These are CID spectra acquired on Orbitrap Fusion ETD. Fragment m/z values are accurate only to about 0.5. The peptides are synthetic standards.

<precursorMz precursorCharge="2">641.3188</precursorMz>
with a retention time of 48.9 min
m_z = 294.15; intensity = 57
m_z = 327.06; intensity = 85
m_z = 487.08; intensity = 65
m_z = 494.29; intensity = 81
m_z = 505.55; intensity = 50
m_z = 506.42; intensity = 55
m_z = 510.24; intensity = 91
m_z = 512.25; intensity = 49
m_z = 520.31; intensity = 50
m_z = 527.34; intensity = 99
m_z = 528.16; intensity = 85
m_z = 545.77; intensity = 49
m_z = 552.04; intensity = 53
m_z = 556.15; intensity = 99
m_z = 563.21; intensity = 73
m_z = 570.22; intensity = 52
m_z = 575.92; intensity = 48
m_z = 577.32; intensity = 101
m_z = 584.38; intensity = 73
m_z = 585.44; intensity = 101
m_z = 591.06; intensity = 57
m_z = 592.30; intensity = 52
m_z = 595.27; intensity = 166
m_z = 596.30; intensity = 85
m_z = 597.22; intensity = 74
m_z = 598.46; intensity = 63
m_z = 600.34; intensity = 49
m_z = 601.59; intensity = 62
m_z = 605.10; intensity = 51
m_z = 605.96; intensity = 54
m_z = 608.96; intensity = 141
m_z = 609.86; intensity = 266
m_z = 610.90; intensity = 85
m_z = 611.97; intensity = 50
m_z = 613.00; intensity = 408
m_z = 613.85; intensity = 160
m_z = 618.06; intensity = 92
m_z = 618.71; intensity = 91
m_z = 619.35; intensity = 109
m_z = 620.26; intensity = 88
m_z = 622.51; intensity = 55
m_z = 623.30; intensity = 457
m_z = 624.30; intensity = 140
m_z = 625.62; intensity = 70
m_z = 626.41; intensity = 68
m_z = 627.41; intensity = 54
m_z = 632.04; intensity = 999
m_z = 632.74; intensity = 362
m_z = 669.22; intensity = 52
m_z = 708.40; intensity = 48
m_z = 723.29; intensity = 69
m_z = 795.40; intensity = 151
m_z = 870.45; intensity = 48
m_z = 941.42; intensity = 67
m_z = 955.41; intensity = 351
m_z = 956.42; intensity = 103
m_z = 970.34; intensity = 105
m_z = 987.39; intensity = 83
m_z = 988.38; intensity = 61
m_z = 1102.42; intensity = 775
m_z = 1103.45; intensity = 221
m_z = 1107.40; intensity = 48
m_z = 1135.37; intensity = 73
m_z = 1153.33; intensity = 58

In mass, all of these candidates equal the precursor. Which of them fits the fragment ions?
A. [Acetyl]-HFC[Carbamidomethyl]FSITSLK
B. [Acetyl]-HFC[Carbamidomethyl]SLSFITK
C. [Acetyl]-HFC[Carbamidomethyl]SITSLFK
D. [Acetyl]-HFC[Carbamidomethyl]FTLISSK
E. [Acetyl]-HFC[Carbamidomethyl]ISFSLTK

C fits best.

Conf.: 85%
Identified fragments: p-H2O^2+ (632.04) | y9 (1102.42) | y8 (955.41) | y9 13C (1103.45) | y5 (595.27) | y7 (795.40) | b8-H2O (970.34) | y8 13C (956.42) | y5-H2O (577.32) | b4-H2O (556.15) | b2 (327.06) | y5 13C (596.30) | y4 (494.29) | b9 (1135.37) | b3 (487.08) | y2 (294.15) | b5-H2O (669.22) | y6 (708.40)